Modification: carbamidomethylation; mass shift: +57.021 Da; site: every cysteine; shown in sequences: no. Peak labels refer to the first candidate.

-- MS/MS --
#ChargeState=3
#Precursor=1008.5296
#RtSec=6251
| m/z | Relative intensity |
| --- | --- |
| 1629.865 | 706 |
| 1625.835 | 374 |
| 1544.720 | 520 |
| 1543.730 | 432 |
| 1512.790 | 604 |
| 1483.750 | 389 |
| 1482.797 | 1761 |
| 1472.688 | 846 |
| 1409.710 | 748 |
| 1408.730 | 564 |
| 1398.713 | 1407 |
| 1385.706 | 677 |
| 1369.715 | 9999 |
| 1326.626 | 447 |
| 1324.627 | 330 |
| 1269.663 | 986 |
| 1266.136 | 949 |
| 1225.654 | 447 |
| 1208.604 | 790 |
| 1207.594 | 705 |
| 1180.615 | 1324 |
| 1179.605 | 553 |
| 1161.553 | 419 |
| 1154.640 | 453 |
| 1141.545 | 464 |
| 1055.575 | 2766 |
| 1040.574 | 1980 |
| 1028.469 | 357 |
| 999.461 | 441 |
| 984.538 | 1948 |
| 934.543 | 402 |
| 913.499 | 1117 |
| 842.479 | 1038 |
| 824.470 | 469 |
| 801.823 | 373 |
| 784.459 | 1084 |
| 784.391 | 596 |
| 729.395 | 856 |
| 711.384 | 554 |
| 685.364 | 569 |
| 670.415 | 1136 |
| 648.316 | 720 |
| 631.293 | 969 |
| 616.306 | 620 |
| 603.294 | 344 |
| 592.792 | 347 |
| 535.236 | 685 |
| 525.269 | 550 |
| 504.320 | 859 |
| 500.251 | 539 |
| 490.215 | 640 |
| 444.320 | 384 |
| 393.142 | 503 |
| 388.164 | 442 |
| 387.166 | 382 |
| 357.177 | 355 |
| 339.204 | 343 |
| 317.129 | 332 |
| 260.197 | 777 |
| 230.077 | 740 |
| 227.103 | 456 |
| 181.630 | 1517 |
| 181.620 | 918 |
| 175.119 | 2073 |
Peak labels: 260.197 -> y2; 444.320 -> y4; 670.415 -> y6; 784.459 -> y7; 913.499 -> y8; 984.538 -> y9; 1055.575 -> y10; 1154.640 -> y11; 1269.663 -> y12; 616.306 -> b6; 729.395 -> b7; 842.479 -> b8; 1512.790 -> b16; 711.384 -> b7-H2O; 824.470 -> b8-H2O; 357.177 -> int(NIE)
Possible peptides:
  SFQGPVLIGSAQGGVNIEDVAAENPEAILK (99%)
Modified residues: none
Elemental formula: C133H215N35O45
Theoretical neutral mass: 3022.5611 Da
Intensity explained: 26%
Bonds covered: 13 of 29
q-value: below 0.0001
Source protein: Succinate--CoA ligase [ADP-forming] subunit beta, mitochondrial (Sucla2, A0A3L7GQL3)
Organism: Cricetulus griseus
Observed mass: 3022.567 Da

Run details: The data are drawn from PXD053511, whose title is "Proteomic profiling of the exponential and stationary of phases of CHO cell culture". Sample species: Cricetulus griseus. Recorded for this sample: strain: CHO-K1GS (non-antibody producing); material: cell pellet; medium: CD FortiCHO with 4 mM L-glutamine; treatment: cycloheximide before harvest; dose: 100 µg/ml for 5 min; time: 96 h (exponential phase). Digestion enzyme: trypsin. The peptide ions were fragmented by HCD; the mass spectrometer was Orbitrap Eclipse.